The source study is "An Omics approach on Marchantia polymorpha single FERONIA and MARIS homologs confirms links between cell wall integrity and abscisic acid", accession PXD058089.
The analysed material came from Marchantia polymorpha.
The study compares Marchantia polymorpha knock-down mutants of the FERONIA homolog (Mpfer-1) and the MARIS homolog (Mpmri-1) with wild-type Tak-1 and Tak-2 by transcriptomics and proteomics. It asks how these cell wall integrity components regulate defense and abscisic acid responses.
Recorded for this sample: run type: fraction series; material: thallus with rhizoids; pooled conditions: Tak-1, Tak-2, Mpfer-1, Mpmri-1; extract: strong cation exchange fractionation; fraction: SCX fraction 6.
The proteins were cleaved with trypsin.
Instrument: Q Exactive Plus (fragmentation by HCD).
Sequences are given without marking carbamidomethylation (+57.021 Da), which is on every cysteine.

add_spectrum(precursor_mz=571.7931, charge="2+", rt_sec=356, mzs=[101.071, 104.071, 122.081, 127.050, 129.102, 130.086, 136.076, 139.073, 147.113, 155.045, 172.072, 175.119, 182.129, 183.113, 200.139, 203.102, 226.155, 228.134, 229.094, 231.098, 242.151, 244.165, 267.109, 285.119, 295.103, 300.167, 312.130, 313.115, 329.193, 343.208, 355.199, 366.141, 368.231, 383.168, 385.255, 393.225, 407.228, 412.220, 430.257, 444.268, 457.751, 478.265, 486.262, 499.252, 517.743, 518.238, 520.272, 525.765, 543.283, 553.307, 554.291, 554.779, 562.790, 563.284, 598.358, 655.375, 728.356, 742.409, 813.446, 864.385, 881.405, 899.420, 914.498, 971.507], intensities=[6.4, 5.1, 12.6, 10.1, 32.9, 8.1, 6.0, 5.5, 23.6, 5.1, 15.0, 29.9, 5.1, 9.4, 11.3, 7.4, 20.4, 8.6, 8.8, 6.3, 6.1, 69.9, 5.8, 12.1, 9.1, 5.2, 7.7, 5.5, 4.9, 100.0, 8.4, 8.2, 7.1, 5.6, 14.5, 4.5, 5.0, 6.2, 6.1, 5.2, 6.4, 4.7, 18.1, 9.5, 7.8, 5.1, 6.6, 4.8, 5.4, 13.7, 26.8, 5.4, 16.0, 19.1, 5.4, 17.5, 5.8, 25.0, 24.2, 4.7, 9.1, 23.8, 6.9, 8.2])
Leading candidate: GNGTASGPKEPK
Reliability: high
Modifications: none | Organism: Marchantia polymorpha | Measured neutral mass: 1141.572 Da | Order not shown by the fragments: P8-E10
Interpreted peaks:
  129.10 y1-H2O
  130.09 y1-NH3
  147.11 y1
  155.05 b2-NH3
  172.07 b2
  226.16 y2-H2O
  229.09 b3
  244.17 y2
  312.13 b4-H2O
  313.12 b4-NH3
  355.20 y3-H2O
  383.17 b5-H2O
  407.23 y8 2+
  412.22 int(GPKE)
  457.75 y9 2+
  486.26 y10 2+
  543.28 y11 2+
  562.79 p-H2O 2+
  563.28 p-NH3 2+
  598.36 y5
  655.38 y6
  742.41 y7
  813.45 y8
  881.41 b10-H2O
  899.42 b10
  914.50 y9
  971.51 y10